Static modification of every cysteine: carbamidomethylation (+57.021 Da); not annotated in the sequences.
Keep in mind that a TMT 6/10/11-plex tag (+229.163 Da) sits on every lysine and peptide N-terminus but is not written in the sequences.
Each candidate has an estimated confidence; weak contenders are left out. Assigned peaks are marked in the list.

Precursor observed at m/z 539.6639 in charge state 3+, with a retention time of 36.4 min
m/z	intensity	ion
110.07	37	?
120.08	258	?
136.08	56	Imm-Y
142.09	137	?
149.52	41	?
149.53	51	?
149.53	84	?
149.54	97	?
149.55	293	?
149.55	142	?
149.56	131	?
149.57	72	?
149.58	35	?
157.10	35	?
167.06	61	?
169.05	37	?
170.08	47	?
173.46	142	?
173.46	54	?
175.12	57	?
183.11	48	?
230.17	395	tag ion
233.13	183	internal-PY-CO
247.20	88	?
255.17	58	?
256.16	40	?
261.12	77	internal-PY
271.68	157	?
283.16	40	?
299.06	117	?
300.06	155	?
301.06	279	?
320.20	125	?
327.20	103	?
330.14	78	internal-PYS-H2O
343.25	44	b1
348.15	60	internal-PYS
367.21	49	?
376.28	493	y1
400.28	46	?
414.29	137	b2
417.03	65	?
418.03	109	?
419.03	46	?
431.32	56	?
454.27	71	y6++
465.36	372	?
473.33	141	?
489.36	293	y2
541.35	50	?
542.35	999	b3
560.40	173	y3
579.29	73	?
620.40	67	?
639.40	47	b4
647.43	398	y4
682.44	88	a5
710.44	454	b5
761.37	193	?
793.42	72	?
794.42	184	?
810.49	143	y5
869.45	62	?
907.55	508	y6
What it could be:
1. LAQPAPYSAIK: 99%
Theoretical neutral mass: 1615.9703 Da | Explained intensity: 50% | Bond coverage: 10 of 10 | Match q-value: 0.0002 | Taxon: Homo sapiens | Neutral mass: 1615.970 Da

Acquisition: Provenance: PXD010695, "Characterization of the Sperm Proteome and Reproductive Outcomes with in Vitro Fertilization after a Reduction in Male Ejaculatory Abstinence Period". Sample origin: Homo sapiens. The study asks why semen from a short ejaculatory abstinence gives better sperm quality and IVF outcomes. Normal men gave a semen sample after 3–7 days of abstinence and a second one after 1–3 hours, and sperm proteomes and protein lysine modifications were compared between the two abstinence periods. Protease for the digest: trypsin. Instrument = Orbitrap Fusion; fragmentation = HCD.